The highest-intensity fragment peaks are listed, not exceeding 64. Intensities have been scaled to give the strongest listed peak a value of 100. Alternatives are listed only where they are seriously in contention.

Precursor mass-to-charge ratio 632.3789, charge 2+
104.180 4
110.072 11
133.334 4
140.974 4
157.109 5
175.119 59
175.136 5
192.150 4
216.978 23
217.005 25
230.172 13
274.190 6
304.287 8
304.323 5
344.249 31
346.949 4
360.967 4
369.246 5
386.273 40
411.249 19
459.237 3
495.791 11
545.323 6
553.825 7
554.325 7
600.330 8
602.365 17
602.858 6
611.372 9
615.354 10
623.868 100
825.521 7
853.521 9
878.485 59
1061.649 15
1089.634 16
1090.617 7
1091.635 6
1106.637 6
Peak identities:
ion	m/z
y1 +R	175.119
y2 +V	274.190
y3 +H	411.249
y7	878.485
b1 +[TMT6plex]-R	386.273
b5	853.521
b6^2 +H	495.791
b7 +V	1089.634
b7^2	545.323
y1-18	157.109
a5	825.521
a7	1061.649
parent-17^2	623.868
imm(H)	110.072
whole tag	230.172
Match: [TMT6plex]-RPLQEHVR
Certainty: 85%
Runners-up: nothing close
Formula: C52[13C]4H95N18[15N]O14; Intensity explained: 64%; Bond coverage: 4 of 7; Protein match: Agrin (Agrn, P25304); Protein positions: 1132-1139; Observed mass: 1262.743 Da; Residues whose order the peaks leave open: P2-E5

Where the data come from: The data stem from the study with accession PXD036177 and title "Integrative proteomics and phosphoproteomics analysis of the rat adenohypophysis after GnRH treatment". Source species: Rattus norvegicus. Protease used: trypsin. Instrument: Q Exactive HF, HCD.